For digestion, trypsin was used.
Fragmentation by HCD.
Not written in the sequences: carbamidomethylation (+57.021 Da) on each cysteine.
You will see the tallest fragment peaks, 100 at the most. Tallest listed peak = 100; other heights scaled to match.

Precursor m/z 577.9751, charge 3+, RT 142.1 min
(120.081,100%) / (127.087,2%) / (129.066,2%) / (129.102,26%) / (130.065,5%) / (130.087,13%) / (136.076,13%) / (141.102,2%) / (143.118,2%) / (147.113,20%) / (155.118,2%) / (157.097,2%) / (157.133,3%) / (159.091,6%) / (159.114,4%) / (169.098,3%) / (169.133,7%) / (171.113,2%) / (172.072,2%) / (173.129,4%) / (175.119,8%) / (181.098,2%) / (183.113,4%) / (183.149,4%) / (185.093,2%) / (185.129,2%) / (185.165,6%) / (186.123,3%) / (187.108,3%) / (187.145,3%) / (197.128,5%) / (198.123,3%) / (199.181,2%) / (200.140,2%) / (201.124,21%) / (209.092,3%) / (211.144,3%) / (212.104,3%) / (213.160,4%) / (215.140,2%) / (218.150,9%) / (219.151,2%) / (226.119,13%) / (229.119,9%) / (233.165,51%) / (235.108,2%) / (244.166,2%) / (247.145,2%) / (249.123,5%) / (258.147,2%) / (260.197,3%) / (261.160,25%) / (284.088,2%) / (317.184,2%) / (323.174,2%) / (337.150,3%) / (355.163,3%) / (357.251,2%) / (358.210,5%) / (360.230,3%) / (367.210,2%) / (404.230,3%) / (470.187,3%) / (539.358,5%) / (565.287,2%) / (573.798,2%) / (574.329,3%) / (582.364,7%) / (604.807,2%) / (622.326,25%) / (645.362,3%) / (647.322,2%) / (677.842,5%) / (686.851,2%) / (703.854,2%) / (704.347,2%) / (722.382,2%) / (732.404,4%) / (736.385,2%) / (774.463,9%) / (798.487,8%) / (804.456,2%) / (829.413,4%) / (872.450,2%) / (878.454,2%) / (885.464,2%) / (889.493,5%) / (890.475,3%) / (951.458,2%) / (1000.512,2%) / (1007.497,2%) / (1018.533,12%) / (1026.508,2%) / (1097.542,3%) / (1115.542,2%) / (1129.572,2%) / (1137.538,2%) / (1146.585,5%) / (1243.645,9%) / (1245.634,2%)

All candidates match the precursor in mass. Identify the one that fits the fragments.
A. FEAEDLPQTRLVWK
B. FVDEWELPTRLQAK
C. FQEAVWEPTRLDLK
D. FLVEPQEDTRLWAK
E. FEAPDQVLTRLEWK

The peptide is FLVEPQEDTRLWAK (D). The counts of b and y ions that match are 1 for A, 3 for B, 2 for C, 14 for D and 1 for E.

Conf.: 99%
Assignments:
y1 147.113
y2 218.150
y3 404.230
y6 774.463
y7 889.493
y8 1018.533
y9 1146.585
y9++ 573.798
y10 1243.645
y10++ 622.326
y11++ 686.851
y12++ 736.385
b2 261.160
b3 360.230
y1-H2O 129.102
y1-NH3 130.087
y2-H2O 200.140
y2-NH3 201.124
y8-H2O 1000.512
y9-NH3 1129.572
y9-NH3++ 565.287
y11-H2O++ 677.842
a2 233.165
int. LV-CO 185.165
int. PQ-CO 198.123
int. LV 213.160
int. PQ 226.119
int. VE 229.119
int. EPQ-H2O 337.150
int. EPQ 355.163
int. PQED 470.187
imm F 120.081
imm W 159.091